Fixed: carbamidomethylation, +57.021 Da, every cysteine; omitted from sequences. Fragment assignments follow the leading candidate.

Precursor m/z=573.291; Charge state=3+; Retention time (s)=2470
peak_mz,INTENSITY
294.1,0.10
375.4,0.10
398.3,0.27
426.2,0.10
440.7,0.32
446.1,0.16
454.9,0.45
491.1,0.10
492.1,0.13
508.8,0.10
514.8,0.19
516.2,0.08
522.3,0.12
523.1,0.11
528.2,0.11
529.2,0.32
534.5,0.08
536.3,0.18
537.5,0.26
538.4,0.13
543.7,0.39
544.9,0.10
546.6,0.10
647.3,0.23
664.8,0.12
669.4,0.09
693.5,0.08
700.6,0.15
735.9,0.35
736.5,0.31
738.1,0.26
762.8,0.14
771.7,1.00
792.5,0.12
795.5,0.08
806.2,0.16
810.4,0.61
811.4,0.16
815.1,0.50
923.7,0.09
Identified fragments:
647.3  y7
810.4  y8
923.7  y9
669.4  y13(2+)
738.1  y14(2+)
795.5  b7
398.3  b7(2+)
454.9  b8(2+)
536.3  b9(2+)
664.8  b11(2+)
700.6  b12(2+)
735.9  b13(2+)
771.7  b14(2+)
514.8  b14(3+)
815.1  b15(2+)
543.7  b15(3+)
811.4  y8 M+1
Putative IDs:
* DQHSKQAIYTRAAASA (99%)
PTMs: none
Elemental formula: C72H116N24O25
Calculated monoisotopic mass: 1716.8543 Da
Bonds covered: 10 of 15
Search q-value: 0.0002
Protein match: Small ribosomal subunit protein eS25B (rps2501, O74172)
Residues: 73-88

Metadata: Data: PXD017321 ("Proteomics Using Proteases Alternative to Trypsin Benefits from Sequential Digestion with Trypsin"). Taxon: Schizosaccharomyces pombe OY26. Experimental condition: strain: oy26; material: whole cell lysate; extract: in-gel digest with AspN. Digestion of the proteins employed Asp-N. Setup: LTQ Orbitrap Elite, CID. MS2 resolution: low (0.5 m/z tolerance).